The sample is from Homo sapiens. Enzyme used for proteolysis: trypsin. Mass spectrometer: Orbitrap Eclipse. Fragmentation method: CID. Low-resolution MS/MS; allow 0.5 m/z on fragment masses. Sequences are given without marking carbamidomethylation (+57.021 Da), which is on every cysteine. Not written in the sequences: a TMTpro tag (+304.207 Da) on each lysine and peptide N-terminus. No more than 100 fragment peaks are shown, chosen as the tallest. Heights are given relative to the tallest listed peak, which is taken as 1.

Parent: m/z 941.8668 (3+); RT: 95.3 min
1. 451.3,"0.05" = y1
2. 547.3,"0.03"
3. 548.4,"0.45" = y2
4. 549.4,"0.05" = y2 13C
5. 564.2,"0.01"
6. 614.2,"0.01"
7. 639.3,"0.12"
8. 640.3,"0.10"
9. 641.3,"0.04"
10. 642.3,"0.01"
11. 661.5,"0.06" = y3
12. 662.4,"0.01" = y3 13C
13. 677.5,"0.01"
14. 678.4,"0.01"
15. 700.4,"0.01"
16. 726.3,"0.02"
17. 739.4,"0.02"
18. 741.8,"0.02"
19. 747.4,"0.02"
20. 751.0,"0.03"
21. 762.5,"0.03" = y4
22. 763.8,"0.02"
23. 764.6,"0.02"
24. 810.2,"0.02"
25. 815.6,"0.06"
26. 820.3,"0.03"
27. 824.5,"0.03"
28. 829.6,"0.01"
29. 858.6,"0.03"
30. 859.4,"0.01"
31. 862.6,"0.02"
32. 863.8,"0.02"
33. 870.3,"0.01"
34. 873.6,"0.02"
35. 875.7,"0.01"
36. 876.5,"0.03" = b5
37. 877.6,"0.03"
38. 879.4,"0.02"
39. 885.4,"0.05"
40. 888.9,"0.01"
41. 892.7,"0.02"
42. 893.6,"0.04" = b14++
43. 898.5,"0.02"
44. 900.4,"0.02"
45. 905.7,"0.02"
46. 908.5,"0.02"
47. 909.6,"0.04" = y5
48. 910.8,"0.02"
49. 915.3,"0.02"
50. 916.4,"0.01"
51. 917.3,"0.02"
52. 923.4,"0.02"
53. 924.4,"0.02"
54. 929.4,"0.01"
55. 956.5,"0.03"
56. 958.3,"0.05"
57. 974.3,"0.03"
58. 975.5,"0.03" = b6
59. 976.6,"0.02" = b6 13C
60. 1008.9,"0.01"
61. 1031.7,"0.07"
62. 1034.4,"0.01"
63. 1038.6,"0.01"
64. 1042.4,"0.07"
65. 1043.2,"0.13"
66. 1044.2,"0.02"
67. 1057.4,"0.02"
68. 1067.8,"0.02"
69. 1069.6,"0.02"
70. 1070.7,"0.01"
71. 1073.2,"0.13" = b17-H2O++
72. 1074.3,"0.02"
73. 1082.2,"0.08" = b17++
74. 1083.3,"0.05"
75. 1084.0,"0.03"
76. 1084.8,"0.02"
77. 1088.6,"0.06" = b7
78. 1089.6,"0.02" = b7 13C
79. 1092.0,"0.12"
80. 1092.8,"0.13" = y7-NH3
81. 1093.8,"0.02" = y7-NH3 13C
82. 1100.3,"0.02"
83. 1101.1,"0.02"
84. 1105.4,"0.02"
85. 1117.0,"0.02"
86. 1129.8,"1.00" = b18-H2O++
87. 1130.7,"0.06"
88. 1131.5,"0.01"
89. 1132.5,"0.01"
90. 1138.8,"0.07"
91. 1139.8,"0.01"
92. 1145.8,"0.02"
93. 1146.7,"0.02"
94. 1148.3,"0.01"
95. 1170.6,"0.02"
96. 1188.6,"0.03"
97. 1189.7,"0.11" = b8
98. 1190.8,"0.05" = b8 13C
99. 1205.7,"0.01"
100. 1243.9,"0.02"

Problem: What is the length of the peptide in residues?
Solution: A total of 20 residues.

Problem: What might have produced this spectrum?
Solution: LGCQIVLTPELEGAEFTLPK (99%)

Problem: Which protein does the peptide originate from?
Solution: Ferredoxin-2, mitochondrial (FDX2, Q6P4F2), residues 149 to 168.